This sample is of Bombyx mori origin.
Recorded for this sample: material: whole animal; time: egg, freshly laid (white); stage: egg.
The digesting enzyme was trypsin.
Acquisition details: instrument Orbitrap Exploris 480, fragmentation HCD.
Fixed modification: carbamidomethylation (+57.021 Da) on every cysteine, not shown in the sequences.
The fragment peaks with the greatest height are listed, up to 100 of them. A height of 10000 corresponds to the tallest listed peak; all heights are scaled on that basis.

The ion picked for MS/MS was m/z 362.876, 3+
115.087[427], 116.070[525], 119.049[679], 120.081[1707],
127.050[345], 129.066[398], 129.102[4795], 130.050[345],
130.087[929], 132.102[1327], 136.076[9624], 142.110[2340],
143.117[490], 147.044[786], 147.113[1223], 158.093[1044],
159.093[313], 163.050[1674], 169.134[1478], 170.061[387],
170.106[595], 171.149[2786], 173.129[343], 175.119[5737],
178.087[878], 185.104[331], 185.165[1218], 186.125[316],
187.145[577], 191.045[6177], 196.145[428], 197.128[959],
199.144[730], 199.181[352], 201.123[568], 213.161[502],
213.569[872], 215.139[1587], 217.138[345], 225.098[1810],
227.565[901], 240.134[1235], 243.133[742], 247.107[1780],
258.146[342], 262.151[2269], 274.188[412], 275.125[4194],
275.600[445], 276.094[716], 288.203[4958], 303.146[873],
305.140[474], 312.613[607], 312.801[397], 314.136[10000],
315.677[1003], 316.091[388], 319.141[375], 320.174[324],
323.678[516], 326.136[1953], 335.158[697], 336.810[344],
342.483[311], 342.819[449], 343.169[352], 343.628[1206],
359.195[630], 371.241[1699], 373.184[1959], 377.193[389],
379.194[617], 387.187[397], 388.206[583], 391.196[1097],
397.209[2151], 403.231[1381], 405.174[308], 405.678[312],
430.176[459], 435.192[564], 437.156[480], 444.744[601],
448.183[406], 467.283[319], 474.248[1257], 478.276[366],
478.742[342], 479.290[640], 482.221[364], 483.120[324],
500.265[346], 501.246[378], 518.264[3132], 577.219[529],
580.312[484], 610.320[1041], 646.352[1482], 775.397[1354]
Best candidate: VVLEKN(deam)DLR
Estimated confidence: 99%
Elemental formula: C47H83N13O16
Intensity explained: 17%
Bonds covered: 6 of 8
Neutral mass: 1085.606 Da
Residues the ladder does not order: K5-N6
Identified fragments: y(1)-NH3 (158.093), a(2) (171.149), y(1) (175.119), b(2) (199.144), y(2) (288.203), y(5)²⁺ (323.678), y(6)-H2O²⁺ (379.194), y(3) (403.231), y(7)²⁺ (444.744), y(5) (646.352), y(6) (775.397)